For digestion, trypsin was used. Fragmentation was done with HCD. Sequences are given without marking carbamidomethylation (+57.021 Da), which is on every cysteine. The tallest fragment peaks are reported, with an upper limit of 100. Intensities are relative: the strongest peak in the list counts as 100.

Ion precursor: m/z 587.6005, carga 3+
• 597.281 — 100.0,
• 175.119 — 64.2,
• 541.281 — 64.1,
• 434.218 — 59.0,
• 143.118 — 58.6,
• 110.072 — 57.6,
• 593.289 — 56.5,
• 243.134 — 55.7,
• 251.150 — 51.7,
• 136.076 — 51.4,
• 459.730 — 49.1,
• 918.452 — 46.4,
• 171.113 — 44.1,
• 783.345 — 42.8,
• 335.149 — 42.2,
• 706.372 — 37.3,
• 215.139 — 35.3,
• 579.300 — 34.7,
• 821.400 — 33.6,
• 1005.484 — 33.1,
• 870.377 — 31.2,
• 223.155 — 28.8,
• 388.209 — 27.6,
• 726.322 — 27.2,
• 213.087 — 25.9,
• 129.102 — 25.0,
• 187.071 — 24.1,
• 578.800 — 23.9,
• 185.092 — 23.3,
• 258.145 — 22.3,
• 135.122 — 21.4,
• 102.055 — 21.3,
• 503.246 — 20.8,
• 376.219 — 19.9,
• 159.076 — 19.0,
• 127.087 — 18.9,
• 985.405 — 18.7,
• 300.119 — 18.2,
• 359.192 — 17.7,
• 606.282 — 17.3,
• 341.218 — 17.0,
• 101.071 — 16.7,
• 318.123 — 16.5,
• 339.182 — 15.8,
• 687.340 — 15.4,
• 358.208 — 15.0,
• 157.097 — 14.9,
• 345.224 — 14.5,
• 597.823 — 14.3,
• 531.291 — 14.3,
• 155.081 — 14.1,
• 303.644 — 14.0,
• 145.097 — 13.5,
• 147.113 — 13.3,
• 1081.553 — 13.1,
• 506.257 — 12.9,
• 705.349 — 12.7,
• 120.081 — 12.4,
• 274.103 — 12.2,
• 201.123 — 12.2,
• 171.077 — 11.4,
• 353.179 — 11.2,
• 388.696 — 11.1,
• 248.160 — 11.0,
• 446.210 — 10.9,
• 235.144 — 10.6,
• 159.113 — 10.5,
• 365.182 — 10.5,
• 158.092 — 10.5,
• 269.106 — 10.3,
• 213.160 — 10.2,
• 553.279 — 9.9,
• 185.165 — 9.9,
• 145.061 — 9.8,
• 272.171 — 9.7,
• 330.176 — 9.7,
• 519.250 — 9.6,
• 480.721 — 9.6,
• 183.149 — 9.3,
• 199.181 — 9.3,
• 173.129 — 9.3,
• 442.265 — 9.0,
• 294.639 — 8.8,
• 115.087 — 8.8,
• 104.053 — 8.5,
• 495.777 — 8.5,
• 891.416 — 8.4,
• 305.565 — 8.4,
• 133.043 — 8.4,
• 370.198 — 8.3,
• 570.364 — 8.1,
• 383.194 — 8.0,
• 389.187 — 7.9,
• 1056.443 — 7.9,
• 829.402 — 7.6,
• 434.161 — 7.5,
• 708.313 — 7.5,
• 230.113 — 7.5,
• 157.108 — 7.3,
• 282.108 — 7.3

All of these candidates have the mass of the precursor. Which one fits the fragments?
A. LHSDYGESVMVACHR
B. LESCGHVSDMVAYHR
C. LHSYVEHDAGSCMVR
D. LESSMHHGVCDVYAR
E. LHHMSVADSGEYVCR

Answer: E
Matched ions (b and y): 2 for A, 8 for B, 3 for C, 3 for D and 19 for E.

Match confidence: very strong, 99%
Explained peaks:
m/z 597.281: y4
m/z 175.119: y1
m/z 434.218: y3
m/z 110.072: imm(H)
m/z 251.150: b2
m/z 136.076: imm(Y)
m/z 783.345: y6
m/z 335.149: y2
m/z 870.377: y7
m/z 223.155: a2
m/z 388.209: b3
m/z 726.322: y5
m/z 258.145: internal SVA
m/z 102.055: imm(E)
m/z 985.405: y8
m/z 606.282: b5
m/z 318.123: y2-NH3
m/z 687.340: b6-H2O
m/z 303.644: b5^2
m/z 705.349: b6
m/z 274.103: internal ADS
m/z 353.179: b6^2
m/z 388.696: b7^2
m/z 446.210: b8^2
m/z 158.092: y1-NH3
m/z 519.250: b4
m/z 480.721: b9-H2O^2
m/z 294.639: b5-H2O^2
m/z 104.053: imm(M)
m/z 891.416: b8
m/z 133.043: imm(C(cam))
m/z 370.198: b3-H2O
m/z 389.187: internal MSVA
m/z 1056.443: y9
m/z 708.313: y5-H2O
m/z 157.108: y1-H2O